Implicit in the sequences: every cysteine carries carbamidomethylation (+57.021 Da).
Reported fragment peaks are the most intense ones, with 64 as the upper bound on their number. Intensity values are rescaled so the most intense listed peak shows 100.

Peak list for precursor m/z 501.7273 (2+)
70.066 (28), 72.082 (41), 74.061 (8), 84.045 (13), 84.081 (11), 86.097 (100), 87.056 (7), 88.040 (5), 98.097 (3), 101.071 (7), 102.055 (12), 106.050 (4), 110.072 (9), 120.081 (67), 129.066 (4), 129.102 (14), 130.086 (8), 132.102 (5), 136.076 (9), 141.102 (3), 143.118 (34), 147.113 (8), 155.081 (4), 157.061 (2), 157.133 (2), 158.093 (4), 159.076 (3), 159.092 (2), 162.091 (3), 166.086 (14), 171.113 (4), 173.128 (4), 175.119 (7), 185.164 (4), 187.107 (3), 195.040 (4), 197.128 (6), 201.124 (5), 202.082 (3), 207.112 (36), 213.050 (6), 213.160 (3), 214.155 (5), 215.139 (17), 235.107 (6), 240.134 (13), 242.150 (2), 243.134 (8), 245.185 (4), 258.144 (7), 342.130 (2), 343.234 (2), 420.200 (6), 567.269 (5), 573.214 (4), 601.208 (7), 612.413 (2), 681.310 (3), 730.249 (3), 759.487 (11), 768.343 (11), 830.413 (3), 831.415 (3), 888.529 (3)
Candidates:
  SFSNFGGMR [near certain]
Modified residues: none | Monoisotopic mass: 1001.4389 Da | Intensity explained: 24% | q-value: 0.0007 | Species: Danio rerio | Observed mass: 1001.440 Da | Residues whose order the peaks leave open: S1-F2, G6-M8
What each peak is: 175.119 y1 | 420.200 y4 | 567.269 y5 | 681.310 y6 | 768.343 y7 | 235.107 b2 | 158.093 y1-NH3 | 207.112 a2 | 87.056 imm N | 120.081 imm F

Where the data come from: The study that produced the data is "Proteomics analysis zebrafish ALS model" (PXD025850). The sample was sourced from Danio rerio. Conditions of this sample: material: whole larvae; time: 6 days post fertilization. The proteins underwent trypsin digestion. The peptides were measured on Q Exactive.